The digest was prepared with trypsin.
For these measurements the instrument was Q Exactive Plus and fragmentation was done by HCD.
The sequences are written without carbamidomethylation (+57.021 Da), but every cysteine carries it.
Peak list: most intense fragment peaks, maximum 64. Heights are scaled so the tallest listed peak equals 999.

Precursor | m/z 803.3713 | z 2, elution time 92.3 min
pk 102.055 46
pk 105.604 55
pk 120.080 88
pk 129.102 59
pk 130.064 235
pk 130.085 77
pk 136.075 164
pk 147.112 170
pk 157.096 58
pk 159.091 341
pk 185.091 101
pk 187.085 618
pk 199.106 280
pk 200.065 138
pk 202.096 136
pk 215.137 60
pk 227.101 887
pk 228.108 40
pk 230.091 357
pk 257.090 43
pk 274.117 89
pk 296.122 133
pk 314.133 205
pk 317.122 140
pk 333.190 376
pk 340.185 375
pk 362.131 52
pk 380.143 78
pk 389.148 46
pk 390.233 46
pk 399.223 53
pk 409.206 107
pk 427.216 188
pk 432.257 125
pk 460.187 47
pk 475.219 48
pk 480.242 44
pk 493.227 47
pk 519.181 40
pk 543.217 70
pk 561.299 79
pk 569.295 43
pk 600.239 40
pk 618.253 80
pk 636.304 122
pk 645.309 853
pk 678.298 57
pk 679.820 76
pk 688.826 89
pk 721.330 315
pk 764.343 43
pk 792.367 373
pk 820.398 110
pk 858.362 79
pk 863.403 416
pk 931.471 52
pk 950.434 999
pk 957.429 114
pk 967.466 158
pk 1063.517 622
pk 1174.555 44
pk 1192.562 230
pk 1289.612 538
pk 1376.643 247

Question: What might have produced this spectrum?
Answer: [Carbamyl]-WSPELSAACEVWK [0.85] / other [0.15]

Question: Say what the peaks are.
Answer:
102.055: immonium E
129.102: y1-H2O
130.085: y1-NH3
147.112: y1
157.096: int. SP-CO
159.091: immonium W
185.091: int. SP
199.106: int. PE-CO
202.096: a1
227.101: int. PE
230.091: b1
296.122: int. SPE-H2O
314.133: int. SPE
317.122: b2
333.190: y2
340.185: int. PEL
389.148: int. CEV
427.216: int. SPEL
432.257: y3
543.217: b4
561.299: y4
636.304: y11-H2O++
645.309: y11++
679.820: y12-H2O++
688.826: y12++
721.330: y5
792.367: y6
863.403: y7
950.434: y8
1063.517: y9
1174.555: y10-H2O
1192.562: y10
1289.612: y11
1376.643: y12

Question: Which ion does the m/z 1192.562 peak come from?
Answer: The signal at m/z 1192.562 is annotated y10: the last 10 residues (ELSAACEVWK), charge 1+.

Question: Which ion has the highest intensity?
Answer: The peak at m/z 950.434 belongs to y8, i.e. the last 8 residues (SAACEVWK), charge 1+.

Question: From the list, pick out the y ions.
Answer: y1, y2, y3, y4, y5, y6, y7, y8, y9, y10, y11 and y12.